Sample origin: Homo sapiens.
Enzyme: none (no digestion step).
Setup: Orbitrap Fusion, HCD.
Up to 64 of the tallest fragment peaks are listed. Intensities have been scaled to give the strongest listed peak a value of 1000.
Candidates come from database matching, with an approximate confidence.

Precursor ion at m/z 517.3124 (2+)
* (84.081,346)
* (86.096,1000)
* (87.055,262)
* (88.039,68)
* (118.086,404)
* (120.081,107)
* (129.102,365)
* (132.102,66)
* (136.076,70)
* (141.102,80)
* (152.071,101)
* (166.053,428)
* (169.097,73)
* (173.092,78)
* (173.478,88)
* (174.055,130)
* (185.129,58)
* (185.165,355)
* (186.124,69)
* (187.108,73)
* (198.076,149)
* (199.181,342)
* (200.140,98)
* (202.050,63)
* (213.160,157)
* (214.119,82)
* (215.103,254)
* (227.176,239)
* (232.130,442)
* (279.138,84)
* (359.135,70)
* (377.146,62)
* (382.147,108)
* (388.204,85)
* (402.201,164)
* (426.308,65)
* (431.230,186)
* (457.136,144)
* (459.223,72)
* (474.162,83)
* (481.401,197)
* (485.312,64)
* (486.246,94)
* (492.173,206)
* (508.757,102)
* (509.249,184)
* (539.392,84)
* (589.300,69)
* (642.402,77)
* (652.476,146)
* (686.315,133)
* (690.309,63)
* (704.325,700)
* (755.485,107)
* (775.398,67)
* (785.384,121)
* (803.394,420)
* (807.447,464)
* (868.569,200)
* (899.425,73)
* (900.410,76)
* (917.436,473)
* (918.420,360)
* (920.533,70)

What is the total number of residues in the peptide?
9 amino acid residues.

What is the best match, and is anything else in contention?
LLAKIICLM[Oxidation]
Match probability: 99%
Also possible: none

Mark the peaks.
y1 at 166.053; y2 at 279.138; y3 at 382.147; y7 at 807.447; y8 at 920.533; b2 at 227.176; b4 at 426.308; b5 at 539.392; b6 at 652.476; b7 at 755.485; b8 at 868.569; y4-CH4SO at 431.230; a2 at 199.181; prec-CH4SO(2+) at 485.312; K-NH3 immonium at 84.081; L/I immonium at 86.096

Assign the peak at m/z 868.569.
The ion observed at m/z 868.569 is b8. It represents the first 8 residues (LLAKIICL), charge 1+.

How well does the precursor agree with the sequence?
The theoretical value, m/z 517.3110, yields a relative error of +2.6 ppm.

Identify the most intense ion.
The peak at m/z 86.096 is the ion L/I immonium, which here means the immonium ion of leucine or isoleucine.

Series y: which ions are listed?
y1, y2, y3, y7 and y8.